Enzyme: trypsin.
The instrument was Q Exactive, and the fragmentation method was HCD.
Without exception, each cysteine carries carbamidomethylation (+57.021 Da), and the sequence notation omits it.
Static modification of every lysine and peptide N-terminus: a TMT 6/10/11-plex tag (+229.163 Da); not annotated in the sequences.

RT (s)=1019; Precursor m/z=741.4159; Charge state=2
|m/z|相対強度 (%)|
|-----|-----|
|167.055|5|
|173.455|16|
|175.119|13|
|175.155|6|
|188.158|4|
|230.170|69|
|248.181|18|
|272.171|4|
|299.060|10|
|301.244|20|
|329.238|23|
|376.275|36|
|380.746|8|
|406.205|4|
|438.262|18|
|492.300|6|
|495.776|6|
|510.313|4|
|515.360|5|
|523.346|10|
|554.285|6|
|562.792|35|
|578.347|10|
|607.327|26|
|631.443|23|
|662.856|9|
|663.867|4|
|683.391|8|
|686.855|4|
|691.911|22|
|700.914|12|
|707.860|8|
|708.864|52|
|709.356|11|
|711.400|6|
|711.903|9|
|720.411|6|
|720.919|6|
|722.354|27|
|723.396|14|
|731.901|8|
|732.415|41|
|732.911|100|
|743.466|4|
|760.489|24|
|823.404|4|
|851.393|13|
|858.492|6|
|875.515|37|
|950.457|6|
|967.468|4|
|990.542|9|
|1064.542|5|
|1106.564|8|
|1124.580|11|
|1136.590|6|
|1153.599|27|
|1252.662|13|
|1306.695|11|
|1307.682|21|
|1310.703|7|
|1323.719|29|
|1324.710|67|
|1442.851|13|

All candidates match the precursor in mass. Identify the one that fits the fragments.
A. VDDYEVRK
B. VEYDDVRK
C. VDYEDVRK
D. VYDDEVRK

D

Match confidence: 90%
What each peak is:
y1	376.28
y3	631.44
y4	760.49
y4(2+)	380.75
y5	875.52
y5(2+)	438.26
y6	990.54
y6(2+)	495.78
y7	1153.60
b1	329.24
b2	492.30
b3	607.33
b4	722.35
b5	851.39
b6	950.46
b7	1106.56
y4-NH3	743.47
y5-NH3	858.49
y7-NH3	1136.59
a1	301.24
a5	823.40
precursor-H2O(2+)	732.42
precursor-NH3(2+)	732.91
cleaved tag	230.17